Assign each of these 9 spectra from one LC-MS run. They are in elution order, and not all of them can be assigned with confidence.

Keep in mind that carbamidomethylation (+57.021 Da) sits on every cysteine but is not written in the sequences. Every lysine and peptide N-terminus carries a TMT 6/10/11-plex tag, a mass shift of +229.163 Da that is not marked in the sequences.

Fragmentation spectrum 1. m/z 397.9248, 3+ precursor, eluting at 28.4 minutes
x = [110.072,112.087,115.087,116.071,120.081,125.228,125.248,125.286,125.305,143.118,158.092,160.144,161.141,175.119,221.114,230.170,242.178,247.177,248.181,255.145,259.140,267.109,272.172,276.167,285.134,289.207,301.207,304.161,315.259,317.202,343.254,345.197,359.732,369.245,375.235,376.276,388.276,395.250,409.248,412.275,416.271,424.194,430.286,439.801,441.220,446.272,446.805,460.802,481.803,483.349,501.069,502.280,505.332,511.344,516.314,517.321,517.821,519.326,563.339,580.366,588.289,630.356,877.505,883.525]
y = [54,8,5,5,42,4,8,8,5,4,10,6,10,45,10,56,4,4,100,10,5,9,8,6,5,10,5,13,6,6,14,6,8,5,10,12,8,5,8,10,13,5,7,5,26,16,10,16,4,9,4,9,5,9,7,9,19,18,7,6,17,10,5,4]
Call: unidentified

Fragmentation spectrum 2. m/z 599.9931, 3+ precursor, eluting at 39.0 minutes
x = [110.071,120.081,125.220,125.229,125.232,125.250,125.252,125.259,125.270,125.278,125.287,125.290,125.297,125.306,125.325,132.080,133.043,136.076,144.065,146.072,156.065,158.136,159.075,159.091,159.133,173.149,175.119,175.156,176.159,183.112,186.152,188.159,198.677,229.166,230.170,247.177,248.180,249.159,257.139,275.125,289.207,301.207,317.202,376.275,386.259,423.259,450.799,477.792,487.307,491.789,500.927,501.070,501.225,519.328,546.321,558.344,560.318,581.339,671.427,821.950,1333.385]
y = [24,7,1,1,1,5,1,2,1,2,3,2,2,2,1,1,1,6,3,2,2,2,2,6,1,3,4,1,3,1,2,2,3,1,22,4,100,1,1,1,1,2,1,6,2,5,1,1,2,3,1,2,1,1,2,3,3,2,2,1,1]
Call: no peptide assigned

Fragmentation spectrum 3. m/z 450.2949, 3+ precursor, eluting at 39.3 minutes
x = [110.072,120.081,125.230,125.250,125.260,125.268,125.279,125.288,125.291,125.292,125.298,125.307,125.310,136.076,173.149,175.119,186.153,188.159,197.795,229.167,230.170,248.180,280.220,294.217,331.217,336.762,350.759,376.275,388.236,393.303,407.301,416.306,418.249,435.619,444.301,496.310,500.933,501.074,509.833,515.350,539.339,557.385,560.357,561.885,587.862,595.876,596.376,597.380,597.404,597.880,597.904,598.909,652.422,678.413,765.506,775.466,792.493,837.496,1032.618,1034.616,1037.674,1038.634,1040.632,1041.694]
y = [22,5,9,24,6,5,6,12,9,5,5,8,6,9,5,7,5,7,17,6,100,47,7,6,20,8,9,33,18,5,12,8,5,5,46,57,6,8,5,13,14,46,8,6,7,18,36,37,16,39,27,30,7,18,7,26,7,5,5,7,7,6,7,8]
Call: TILPYRK
Assignment confidence: uncertain
Close rivals: nothing close
Peak assignments: 136.08 imm(Y), 230.17 intact tag, 331.22 b1, 376.28 y1, 388.24 y4-NH3^2, 416.31 a2, 444.30 b2, 509.83 y6^2, 515.35 y2-NH3, 557.39 b3, 678.41 y3-NH3, 775.47 y4-NH3, 792.49 y4

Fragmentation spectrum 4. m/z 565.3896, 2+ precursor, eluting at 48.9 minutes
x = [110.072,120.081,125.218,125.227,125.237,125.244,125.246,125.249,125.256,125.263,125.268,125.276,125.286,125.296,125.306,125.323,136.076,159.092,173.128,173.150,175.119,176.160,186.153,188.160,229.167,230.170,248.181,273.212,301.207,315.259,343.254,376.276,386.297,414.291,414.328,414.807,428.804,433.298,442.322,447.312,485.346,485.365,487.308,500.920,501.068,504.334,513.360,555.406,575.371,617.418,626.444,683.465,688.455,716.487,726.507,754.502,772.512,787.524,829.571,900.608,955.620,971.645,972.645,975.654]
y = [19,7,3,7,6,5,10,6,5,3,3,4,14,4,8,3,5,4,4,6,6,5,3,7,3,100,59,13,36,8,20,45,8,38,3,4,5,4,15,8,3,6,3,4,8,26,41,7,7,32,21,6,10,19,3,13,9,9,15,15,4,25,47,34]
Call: VLLAAGK
Assignment confidence: outside chance
Close rivals: LVLAAGK (outside chance)
The order of two neighbouring residues is in doubt.
Peak assignments (best match): 230.17 intact tag, 376.28 y1, 414.33 a2, 433.30 y2, 442.32 b2, 487.31 y3-NH3, 504.33 y3, 555.41 b3, 575.37 y4, 626.44 b4, 688.46 y5, 726.51 a6, 754.50 b6

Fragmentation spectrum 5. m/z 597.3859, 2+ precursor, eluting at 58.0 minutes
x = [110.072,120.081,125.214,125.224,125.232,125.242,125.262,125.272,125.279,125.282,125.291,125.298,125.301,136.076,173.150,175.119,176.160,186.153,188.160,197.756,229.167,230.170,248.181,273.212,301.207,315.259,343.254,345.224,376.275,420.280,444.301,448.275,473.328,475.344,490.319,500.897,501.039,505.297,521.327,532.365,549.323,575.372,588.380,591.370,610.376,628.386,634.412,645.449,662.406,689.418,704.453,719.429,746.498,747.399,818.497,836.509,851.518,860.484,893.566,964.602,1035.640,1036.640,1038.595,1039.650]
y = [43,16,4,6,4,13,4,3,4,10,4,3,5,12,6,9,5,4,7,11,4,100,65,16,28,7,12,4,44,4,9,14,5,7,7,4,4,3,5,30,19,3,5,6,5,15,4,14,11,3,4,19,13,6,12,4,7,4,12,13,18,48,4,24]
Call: LFLFLRR
Assignment confidence: outside chance
Close rivals: IFLFLRR (outside chance)
The I/L forms fit the peaks equally well.
Peak assignments (best match): 120.08 imm(F), 175.12 y1, 230.17 intact tag, 315.26 a1, 343.25 b1, 444.30 y3, 490.32 b2, 588.38 p-H2O^2, 591.37 y4, 704.45 y5, 851.52 y6

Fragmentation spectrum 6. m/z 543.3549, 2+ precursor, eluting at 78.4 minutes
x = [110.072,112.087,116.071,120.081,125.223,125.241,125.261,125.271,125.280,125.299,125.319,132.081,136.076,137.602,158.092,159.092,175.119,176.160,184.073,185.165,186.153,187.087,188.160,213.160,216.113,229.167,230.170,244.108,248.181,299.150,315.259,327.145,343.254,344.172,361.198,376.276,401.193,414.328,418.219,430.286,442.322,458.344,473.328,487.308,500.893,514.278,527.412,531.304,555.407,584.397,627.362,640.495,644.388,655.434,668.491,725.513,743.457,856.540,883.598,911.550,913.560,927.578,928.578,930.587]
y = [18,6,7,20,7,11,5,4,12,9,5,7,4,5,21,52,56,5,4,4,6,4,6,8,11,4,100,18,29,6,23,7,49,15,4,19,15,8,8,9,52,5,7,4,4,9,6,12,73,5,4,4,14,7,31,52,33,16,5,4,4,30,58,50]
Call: LVLLGWR
Assignment confidence: probable
Close rivals: nothing close
Peak assignments: 112.09 imm(R-NH3), 158.09 y1-NH3, 159.09 imm(W), 175.12 y1, 185.17 VL-CO internal, 213.16 VL internal, 216.11 GW-CO internal, 230.17 intact tag, 244.11 GW internal, 315.26 a1, 343.25 b1, 344.17 y2-NH3, 361.20 y2, 401.19 y3-NH3, 414.33 a2, 418.22 y3, 442.32 b2, 514.28 y4-NH3, 527.41 a3, 531.30 y4, 555.41 b3, 627.36 y5-NH3, 640.50 a4, 644.39 y5, 668.49 b4, 725.51 b5, 743.46 y6

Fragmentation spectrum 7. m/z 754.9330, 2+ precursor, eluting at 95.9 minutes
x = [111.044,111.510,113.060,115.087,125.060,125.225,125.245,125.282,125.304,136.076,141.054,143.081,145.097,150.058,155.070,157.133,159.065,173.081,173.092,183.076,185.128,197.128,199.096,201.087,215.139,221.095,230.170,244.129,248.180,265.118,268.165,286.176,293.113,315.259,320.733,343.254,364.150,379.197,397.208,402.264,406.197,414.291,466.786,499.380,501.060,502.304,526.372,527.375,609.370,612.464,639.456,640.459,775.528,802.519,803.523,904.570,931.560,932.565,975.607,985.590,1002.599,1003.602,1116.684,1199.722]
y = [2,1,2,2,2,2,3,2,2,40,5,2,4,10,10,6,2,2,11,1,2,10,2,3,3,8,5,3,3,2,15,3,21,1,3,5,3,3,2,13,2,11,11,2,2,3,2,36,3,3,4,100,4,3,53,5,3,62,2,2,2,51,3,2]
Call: unknown

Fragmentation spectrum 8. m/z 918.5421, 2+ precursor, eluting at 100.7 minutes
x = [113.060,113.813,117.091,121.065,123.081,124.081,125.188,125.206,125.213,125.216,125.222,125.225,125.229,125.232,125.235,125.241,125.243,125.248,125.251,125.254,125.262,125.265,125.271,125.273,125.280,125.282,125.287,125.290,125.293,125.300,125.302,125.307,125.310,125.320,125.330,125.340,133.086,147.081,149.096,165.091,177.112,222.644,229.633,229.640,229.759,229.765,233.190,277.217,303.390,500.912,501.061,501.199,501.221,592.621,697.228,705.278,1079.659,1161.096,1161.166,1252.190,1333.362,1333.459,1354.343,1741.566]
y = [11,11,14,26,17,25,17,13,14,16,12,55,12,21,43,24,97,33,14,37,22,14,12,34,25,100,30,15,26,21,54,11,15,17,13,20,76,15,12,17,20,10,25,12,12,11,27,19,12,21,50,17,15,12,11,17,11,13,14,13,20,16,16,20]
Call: not identified

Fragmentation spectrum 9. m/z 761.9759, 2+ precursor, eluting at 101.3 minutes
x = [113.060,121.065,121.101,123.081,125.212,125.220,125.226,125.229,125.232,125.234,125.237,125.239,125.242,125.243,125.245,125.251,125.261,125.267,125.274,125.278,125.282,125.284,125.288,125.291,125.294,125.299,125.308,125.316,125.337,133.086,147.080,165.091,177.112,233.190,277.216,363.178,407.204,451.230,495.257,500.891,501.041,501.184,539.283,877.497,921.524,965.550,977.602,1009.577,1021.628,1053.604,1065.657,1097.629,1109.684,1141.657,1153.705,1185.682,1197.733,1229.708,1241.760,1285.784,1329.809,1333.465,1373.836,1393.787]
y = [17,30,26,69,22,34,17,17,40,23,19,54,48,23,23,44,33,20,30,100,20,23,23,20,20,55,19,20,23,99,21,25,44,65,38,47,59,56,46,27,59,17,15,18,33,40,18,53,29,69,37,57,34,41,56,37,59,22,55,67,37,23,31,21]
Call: no peptide assigned

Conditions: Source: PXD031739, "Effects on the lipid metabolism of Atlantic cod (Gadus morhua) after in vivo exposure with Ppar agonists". The biological material was derived from Gadus morhua. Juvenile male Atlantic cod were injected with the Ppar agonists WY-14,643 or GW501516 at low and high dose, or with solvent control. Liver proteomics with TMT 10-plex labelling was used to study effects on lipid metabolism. Conditions of this sample: material: liver. The digestion used trypsin. Fragment spectra were generated by HCD and measured on Q Exactive.